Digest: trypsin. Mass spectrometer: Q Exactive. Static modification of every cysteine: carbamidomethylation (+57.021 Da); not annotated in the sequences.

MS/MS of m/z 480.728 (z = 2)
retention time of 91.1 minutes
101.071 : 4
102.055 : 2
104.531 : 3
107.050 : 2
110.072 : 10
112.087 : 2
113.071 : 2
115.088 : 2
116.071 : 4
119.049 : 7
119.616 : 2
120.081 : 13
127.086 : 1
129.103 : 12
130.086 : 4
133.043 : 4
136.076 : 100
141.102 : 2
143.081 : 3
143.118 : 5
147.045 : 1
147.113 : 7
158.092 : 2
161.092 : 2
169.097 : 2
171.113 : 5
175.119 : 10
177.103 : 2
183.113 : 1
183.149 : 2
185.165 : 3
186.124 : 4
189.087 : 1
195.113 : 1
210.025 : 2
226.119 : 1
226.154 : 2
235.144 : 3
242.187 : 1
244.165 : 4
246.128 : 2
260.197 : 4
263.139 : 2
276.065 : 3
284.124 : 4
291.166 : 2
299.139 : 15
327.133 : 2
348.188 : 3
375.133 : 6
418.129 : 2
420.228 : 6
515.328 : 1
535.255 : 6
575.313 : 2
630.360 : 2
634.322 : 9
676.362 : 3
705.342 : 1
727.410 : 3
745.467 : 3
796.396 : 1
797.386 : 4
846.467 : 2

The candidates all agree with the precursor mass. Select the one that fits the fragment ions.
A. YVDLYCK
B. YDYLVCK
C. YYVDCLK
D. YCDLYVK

Best fit: C
The number of matched b and y ions is 3 for A, 2 for B, 7 for C and 2 for D.

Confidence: 0.99
Assigned peaks: y1-H2O+ (129.103) | y1-NH3+ (130.086) | imm(C(cam)) (133.043) | imm(Y) (136.076) | y1+ (147.113) | YV-CO internal (235.144) | y2-H2O+ (242.187) | y2+ (260.197) | YV internal (263.139) | DC internal (276.065) | a2+ (299.139) | b2+ (327.133) | VDC internal (375.133) | y3+ (420.228) | y4+ (535.255) | y5+ (634.322) | y6+ (797.386)